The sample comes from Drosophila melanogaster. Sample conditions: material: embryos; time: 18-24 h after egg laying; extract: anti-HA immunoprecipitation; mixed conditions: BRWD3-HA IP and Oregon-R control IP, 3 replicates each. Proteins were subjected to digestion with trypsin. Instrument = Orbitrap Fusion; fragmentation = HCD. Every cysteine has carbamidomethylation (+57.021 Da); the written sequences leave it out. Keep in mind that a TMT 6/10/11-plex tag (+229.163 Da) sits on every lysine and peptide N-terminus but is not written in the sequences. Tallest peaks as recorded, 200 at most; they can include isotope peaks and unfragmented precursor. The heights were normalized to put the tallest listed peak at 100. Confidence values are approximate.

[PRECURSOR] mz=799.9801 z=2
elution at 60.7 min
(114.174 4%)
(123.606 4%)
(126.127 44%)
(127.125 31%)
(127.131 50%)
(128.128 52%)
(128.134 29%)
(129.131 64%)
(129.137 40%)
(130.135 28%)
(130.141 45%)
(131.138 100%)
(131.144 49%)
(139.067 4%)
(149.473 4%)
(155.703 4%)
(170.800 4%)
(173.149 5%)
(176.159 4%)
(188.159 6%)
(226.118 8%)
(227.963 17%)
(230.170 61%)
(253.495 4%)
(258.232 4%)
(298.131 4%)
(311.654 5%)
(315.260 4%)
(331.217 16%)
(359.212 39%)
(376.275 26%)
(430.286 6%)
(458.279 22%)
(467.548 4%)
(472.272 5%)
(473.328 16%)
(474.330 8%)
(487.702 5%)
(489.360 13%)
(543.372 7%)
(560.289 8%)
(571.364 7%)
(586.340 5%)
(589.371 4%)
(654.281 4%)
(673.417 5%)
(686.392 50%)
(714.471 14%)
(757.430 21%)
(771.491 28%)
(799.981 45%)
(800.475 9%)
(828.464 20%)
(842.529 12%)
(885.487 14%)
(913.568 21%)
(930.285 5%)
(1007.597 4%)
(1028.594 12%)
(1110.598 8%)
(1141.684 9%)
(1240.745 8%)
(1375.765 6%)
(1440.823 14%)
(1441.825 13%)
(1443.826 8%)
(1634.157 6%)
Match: EVLDAAGPQLK (prob. 99%)
Mods: only the fixed ones; Chemical formula: C66[13C]8H125N15[15N]2O21; Order not shown by the fragments: P8-Q9
Annotation:
126.13  reporter ion
127.13  reporter ion
127.13  reporter ion
128.13  reporter ion
128.13  reporter ion
129.13  reporter ion
129.14  reporter ion
130.14  reporter ion
130.14  reporter ion
131.14  reporter ion
131.14  reporter ion
226.12  internal PQ
230.17  whole tag
331.22  a1+
359.21  b1+
376.28  y1+
430.29  a2+
458.28  b2+
489.36  y2+
543.37  a3+
571.36  b3+
686.39  b4+
714.47  y4+
757.43  b5+
771.49  y5+
799.98  parent++
800.48  a6+
828.46  b6+
842.53  y6+
885.49  b7+
913.57  y7+
1028.59  y8+
1110.60  b9+
1141.68  y9+
1240.75  y10+